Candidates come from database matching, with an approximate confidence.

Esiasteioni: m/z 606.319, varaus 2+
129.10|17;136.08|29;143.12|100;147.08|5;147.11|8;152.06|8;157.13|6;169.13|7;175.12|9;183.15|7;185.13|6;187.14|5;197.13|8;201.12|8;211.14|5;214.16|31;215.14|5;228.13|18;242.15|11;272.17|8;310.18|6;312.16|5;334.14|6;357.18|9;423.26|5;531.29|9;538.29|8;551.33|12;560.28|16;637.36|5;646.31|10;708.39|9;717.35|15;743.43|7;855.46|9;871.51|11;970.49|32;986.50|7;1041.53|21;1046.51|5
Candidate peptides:
1) [Carbamidomethyl]-IADFAVDLYK, probability 85%
PTMs: carbamidomethylation on the N-terminus
Theoretical neutral mass: 1210.6234 Da
Backbone bonds with an ion: 9 of 9
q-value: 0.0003
Protein match: Serpin I2 (Serpini2, Q9JK88)
Position in protein: 26-35
Protein's organism: Mus musculus
Neutral mass: 1210.623 Da
Peak identities: y1-H2O = 129.10; immonium Y = 136.08; a1 = 143.12; y1 = 147.11; a2 = 214.16; b2 = 242.15; y2 = 310.18; int ADF = 334.14; b3 = 357.18; y3 = 423.26; y4 = 538.29; y5 = 637.36; y6 = 708.39; y7 = 855.46; y8 = 970.49; y9 = 1041.53

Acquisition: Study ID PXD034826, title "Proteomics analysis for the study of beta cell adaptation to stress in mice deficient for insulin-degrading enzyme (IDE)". Source species: Mus musculus. Sample conditions: strain: NOD; material: pancreatic islets. The protease used was trypsin. Acquired on timsTOF. Peaks come from MaxQuant's processed lists, in which most multiply charged fragments are given as 1+.